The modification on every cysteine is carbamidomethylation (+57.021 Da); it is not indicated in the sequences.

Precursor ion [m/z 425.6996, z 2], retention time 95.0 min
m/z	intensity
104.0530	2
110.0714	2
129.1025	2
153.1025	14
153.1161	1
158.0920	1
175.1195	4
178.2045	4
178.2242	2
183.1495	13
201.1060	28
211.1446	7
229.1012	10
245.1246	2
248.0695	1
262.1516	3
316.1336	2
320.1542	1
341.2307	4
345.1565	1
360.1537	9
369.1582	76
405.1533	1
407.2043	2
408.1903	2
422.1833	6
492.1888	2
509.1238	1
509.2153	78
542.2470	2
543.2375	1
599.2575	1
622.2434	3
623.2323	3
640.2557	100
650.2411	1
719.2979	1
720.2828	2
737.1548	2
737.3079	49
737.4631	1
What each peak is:
mz,ion
175.1195,y1
262.1516,y2
422.1833,y3
509.2153,y4
640.2557,y5
737.3079,y6
369.1582,y6(2+)
211.1446,b2
158.0920,y1-17
245.1246,y2-17
405.1533,y3-17
492.1888,y4-17
622.2434,y5-18
623.2323,y5-17
719.2979,y6-18
720.2828,y6-17
360.1537,y6-18(2+)
183.1495,a2
201.1060,internal PM-28
229.1012,internal PM
248.0695,internal SC
316.1336,internal PMS
104.0530,imm(M)
Interpretation: LPMSCSR
Confidence: 99%
Next best: none in contention
Modified residues: only the fixed ones | Chemical formula: C33H59N11O11S2 | Calculated mass: 849.3837 Da | Precursor mass error: +1.1 ppm | Explained intensity: 90% | Peptide ends: one end was not made by the enzyme

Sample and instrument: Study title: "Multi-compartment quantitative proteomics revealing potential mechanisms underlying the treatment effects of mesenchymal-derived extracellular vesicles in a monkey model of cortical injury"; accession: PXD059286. Organism: Macaca mulatta. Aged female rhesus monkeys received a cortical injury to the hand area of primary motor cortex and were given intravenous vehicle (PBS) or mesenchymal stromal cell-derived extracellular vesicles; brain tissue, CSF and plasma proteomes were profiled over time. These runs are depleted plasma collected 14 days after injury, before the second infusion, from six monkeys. The sample: material: depleted plasma; health: cortical injury of primary motor cortex; time: 14 days after injury (before second infusion). Proteins were subjected to digestion with trypsin. Note that the data were acquired on Orbitrap Fusion Lumos with HCD fragmentation.